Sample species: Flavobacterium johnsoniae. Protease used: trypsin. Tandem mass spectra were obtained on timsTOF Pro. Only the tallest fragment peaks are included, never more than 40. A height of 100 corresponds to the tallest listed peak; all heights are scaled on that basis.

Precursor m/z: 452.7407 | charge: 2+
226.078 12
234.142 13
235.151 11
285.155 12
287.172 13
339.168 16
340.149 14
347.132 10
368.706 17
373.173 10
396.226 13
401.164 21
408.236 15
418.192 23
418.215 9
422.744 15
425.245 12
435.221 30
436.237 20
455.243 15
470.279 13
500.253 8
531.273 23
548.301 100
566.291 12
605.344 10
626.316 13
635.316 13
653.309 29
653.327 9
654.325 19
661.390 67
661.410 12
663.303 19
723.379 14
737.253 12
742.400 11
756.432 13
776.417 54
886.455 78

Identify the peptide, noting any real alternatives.
QDLINSSK, very high

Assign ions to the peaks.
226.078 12 unknown
234.142 13 y2
235.151 11 unknown
285.155 12 unknown
287.172 13 unknown
339.168 16 b3-H2O
340.149 14 b3-NH3
347.132 10 unknown
368.706 17 unknown
373.173 10 unknown
396.226 13 unknown
401.164 21 unknown
408.236 15 unknown
418.192 23 y4-NH3
418.215 9 unknown
422.744 15 unknown
425.245 12 unknown
435.221 30 y4
436.237 20 unknown
455.243 15 unknown
470.279 13 unknown
500.253 8 unknown
531.273 23 y5-NH3
548.301 100 y5
566.291 12 b5-H2O
605.344 10 unknown
626.316 13 unknown
635.316 13 unknown
653.309 29 unknown
653.327 9 b6-H2O
654.325 19 unknown
661.390 67 y6
661.410 12 unknown
663.303 19 unknown
723.379 14 unknown
737.253 12 unknown
742.400 11 unknown
756.432 13 unknown
776.417 54 y7
886.455 78 unknown

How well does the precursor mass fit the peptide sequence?
With a calculated m/z of 452.7404, the error comes to +0.8 ppm.

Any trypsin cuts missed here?
No missed cleavages.

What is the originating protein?
Chemotaxis protein MotB (SAMN05444388_11065, A0A1M5SNU0), residues 66 to 73; number of other genes with the same peptide: 1.

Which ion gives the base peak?
Identity of m/z 548.301: y5 - the last 5 residues (INSSK), charge 1+.